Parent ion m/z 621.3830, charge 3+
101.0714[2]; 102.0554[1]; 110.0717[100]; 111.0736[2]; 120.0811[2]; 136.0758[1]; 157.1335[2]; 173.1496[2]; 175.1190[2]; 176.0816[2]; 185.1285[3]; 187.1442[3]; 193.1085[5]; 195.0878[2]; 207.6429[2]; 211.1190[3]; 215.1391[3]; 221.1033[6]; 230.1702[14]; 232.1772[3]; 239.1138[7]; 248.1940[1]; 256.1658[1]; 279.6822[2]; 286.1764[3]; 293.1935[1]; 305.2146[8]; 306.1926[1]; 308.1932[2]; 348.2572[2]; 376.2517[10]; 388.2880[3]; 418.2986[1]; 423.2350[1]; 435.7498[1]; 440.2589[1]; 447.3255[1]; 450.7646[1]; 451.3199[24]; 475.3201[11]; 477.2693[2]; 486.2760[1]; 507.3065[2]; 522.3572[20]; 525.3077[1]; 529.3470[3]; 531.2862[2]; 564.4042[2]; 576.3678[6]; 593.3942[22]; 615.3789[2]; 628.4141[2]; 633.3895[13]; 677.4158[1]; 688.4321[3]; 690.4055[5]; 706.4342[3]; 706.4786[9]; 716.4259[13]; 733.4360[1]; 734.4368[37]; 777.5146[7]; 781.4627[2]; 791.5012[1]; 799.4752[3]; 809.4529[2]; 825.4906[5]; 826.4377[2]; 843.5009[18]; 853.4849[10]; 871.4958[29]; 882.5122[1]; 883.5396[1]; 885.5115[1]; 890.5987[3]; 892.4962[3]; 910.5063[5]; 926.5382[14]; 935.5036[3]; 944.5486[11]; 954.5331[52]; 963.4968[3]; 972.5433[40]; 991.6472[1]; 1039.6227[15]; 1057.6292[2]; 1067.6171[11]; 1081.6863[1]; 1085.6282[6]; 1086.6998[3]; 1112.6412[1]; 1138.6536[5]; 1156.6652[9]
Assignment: [+304.2071]-AVTGTHTLALAAK[+304.2071]
P(correct): 99%
Mass error: -0.6 ppm; Explained intensity: 78%; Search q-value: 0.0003; From protein: Translation initiation factor eIF2B subunit beta (EIF2B2, P49770); Location: 247-259; Measured neutral mass: 1861.127 Da; Residues whose order the peaks leave open: none
Identified fragments: 110.0717 immonium H | 954.5331 b7-18 | 972.5433 b7 | 734.4368 b5 | 871.4958 b6 | 451.3199 y1 | 593.3942 y3 | 522.3572 y2 | 843.5009 a6 | 716.4259 b5-18 | 633.3895 b4 | 944.5486 a7 | 1067.6171 b8-18 | 475.3201 b2 | 853.4849 b6-18 | 376.2517 b1 | 1156.6652 b9 | 706.4786 y4 | 305.2146 intact tag | 777.5146 y5 | 239.1138 int(TH) | 1085.6282 b8 | 221.1033 int(TH-18) | 576.3678 b3 | 1138.6536 b9-18 | 187.1442 int(TL-28) | 890.5987 y6 | 185.1285 int(LA) | 215.1391 int(TL) | 286.1764 int(TLA) | 211.1190 int(TH-28) | 157.1335 int(LA-28) | 1057.6292 a8 | 111.0736 immonium H isotope | 348.2572 a1 | 615.3789 y9^2 | 423.2350 int(HTLA) | 447.3255 a2 | 256.1658 int(ALA) | 991.6472 y7

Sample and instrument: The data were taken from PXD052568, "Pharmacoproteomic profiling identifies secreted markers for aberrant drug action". Organism(s): Homo sapiens. Recorded for this sample: strain: HepaRG. Proteolysis: trypsin.